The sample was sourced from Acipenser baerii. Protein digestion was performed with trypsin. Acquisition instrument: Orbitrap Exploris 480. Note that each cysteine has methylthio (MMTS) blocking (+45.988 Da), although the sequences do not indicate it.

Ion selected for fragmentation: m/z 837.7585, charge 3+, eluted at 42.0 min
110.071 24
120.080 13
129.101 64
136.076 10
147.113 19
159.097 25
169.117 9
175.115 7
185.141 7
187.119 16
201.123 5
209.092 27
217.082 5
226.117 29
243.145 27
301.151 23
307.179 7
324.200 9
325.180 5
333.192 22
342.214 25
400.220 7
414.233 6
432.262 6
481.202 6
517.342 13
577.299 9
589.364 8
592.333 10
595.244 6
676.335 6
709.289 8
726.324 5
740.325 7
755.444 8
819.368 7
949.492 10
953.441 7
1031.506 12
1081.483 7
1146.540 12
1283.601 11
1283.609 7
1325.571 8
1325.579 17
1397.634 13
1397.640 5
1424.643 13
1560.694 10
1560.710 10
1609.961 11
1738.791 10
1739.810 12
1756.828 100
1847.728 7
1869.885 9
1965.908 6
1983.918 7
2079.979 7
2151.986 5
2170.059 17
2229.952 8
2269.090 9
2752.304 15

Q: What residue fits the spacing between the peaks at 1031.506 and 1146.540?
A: The separation is 115.034, consistent with aspartate (D) at residue mass 115.027.

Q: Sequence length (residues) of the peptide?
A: Length: 21 residues.

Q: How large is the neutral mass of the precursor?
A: Result 2510.254 Da; calc: (m/z − 1.00728) × 3.

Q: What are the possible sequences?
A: NKVSVNIPVYNHDNLQEDVWK
Estimated probability: 99%

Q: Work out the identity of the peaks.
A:
imm. H	110.07
y1-H2O	129.10
imm. Y	136.08
y1	147.11
b2-NH3	226.12
b2	243.15
int(SVN)	301.15
b3-H2O	324.20
y2	333.19
b3	342.21
int(VSVN)	400.22
int(SVNI)	414.23
y3	432.26
y5	676.34
int(PVYNHD)	726.32
b7	755.44
y8	1031.51
y9	1146.54
y10	1283.60
y11	1397.64
y12	1560.71
y14-H2O	1738.79
y14-NH3	1739.81
y14	1756.83
y15	1869.89
b18	2079.98
y18	2170.06
y19	2269.09

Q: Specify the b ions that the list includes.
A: b2, b3, b7 and b18.

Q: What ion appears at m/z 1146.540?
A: m/z 1146.540 corresponds to y9, i.e. the last 9 residues (DNLQEDVWK), charge 1+.

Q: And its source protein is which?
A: Selenoprotein P (EOD39_15625, A0A444V812, Acipenser ruthenus), residues 19 to 39.